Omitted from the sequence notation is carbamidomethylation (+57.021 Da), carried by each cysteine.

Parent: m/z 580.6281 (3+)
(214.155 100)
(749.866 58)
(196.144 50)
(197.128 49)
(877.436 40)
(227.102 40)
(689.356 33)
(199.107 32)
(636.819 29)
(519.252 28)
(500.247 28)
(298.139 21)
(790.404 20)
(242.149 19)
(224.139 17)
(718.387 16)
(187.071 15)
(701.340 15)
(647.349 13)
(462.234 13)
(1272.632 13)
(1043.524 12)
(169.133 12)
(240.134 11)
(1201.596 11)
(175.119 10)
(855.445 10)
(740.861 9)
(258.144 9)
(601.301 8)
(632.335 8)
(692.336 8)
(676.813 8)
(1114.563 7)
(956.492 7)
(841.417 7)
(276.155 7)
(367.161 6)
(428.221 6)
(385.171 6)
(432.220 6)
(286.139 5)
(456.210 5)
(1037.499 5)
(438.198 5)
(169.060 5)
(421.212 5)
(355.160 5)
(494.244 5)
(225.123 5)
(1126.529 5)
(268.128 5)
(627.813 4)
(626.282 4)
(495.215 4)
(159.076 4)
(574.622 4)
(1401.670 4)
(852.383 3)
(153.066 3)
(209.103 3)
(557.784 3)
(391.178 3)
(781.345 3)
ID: QIPEASASTHAGKWEK (confidence 0.99)
PTMs: none
Share of listed intensity explained: 59%
Cleavages seen: 12 of 15
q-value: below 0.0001
Taxon: Ruegeria pomeroyi
Residues whose order the peaks leave open: Q1-I2, G12-K13, E15-K16
Marked peaks:
(214.155 100) a2
(749.866 58) y14^2
(196.144 50) ?
(197.128 49) ?
(877.436 40) ?
(227.102 40) int. PE
(689.356 33) ?
(199.107 32) int. PE-CO
(636.819 29) y12^2
(519.252 28) ?
(500.247 28) y14^3
(298.139 21) int. PEA
(790.404 20) ?
(242.149 19) b2
(224.139 17) b2-H2O
(718.387 16) y6
(187.071 15) ?
(701.340 15) y13^2
(647.349 13) y5
(462.234 13) y3
(1272.632 13) y12
(1043.524 12) y9
(169.133 12) ?
(240.134 11) ?
(1201.596 11) y11
(175.119 10) ?
(855.445 10) y7
(740.861 9) y14-H2O^2
(258.144 9) y2-H2O
(601.301 8) y11^2
(632.335 8) ?
(692.336 8) y13-H2O^2
(676.813 8) ?
(1114.563 7) y10
(956.492 7) y8
(841.417 7) ?
(276.155 7) y2
(367.161 6) ?
(428.221 6) ?
(385.171 6) int. PEAS
(432.220 6) ?
(286.139 5) ?
(456.210 5) int. PEASA
(1037.499 5) ?
(438.198 5) ?
(169.060 5) ?
(421.212 5) ?
(355.160 5) ?
(494.244 5) ?
(225.123 5) b2-NH3
(1126.529 5) ?
(268.128 5) ?
(627.813 4) y12-H2O^2
(626.282 4) ?
(495.215 4) ?
(159.076 4) int. AS
(574.622 4) p-H2O^3
(1401.670 4) y13
(852.383 3) ?
(153.066 3) ?
(209.103 3) int. HA
(557.784 3) y10^2
(391.178 3) ?
(781.345 3) ?

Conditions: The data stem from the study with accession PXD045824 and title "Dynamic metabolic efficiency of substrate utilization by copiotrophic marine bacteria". Organisms in this study: Alteromonas macleodii and Ruegeria pomeroyi DSS-3. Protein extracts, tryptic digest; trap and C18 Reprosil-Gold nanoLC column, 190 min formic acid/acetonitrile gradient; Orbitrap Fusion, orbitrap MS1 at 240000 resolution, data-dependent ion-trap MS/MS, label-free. Experimental condition: strain: DSS-3; material: cells; medium: acetate. The protein sample was treated with trypsin for digestion. Acquisition was done on Orbitrap Fusion.